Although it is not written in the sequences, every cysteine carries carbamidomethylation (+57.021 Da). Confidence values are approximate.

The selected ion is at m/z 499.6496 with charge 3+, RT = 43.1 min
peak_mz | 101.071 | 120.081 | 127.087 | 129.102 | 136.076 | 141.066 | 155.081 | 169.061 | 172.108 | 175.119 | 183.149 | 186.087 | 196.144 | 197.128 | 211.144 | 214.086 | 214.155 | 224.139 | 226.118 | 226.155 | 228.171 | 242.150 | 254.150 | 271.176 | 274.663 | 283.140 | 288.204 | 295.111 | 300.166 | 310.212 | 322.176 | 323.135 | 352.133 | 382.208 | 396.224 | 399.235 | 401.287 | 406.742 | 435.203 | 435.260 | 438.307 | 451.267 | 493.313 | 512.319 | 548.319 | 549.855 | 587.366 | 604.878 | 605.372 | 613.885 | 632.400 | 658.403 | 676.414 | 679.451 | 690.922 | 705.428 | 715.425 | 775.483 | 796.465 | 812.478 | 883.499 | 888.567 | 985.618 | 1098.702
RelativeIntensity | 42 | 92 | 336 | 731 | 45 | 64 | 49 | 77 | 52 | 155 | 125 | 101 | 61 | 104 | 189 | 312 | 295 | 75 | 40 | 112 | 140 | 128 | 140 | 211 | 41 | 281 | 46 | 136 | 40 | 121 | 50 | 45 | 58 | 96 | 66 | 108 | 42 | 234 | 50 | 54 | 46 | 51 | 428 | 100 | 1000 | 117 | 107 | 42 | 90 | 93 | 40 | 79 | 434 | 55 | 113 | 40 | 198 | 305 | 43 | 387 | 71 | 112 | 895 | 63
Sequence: [Carbamyl]-VKQLPLVKPYLR (confident)
Chemical formula: C71H121N19O16; Calculated mass: 1495.9239 Da; Matched intensity: 61%; From protein: Clathrin heavy chain 1 (CLTC, Q00610); Species: Homo sapiens; Residues whose order the peaks leave open: V1-K2
Ions assigned: 101.07: Q immonium | 127.09: b2-H2O^2+ | 136.08: Y immonium | 175.12: y1 | 183.15: int LP-CO | 211.14: int LP | 214.16: int QL-CO | 226.16: int KP | 228.17: int VK | 242.15: int QL | 254.15: b2-NH3 | 271.18: b2 | 274.66: y4^2+ | 288.20: y2 | 310.21: int PLV | 382.21: b3-NH3 | 399.24: b3 | 438.31: int PLVK | 451.27: y3 | 493.31: y8^2+ | 512.32: b4 | 548.32: y4 | 549.86: y9^2+ | 605.37: b10^2+ | 613.89: y10^2+ | 676.41: y5 | 705.43: b6-NH3 | 775.48: y6 | 888.57: y7 | 985.62: y8 | 1098.70: y9

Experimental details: Sample from Homo sapiens. Experimental condition: clinical group: histologically normal; time: adult; material: CD4+ T cells; extract: SDS-PAGE gel protein fractionation; method: gel fractionation, LTQ Orbitrap Velos; fraction: 38. Digestion was done with trypsin. Peptides were fragmented with HCD.